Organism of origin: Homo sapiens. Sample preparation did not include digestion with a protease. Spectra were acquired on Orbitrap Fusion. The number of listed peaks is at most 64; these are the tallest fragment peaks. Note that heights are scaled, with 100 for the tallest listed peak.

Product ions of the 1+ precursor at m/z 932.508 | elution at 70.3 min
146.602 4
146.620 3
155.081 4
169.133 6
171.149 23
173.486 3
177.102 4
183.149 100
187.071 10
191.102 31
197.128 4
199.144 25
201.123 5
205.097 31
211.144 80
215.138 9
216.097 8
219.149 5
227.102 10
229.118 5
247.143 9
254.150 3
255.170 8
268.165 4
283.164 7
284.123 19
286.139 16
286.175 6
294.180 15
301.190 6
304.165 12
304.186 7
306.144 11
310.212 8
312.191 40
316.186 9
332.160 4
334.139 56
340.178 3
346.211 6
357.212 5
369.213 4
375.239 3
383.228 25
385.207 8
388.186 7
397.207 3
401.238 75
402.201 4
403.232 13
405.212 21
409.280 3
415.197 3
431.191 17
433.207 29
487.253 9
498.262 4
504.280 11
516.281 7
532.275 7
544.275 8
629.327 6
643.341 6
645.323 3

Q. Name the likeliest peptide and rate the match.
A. VVFGEPITA, probability 0.98

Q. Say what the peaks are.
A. 191.102 is y2; 304.186 is y3; 401.238 is y4; 199.144 is b2; 346.211 is b3; 403.232 is b4; 532.275 is b5; 629.327 is b6; 286.175 is y3-H2O; 383.228 is y4-H2O; 171.149 is a2; 375.239 is a4; 504.280 is a5; 284.123 is int GEP; 294.180 is int PIT-H2O; 304.165 is int VFG; 312.191 is int PIT; 334.139 is int FGE; 397.207 is int GEPI; 431.191 is int FGEP; 433.207 is int VFGE

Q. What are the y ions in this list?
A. y2, y3 and y4.

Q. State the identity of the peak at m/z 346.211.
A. m/z 346.211: b3, the first 3 residues (VVF), charge 1+.

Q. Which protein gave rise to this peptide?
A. Dihydropyrimidinase-related protein 3 (DPYSL3, Q14195), residues 273 to 281 (shared; other genes: 1).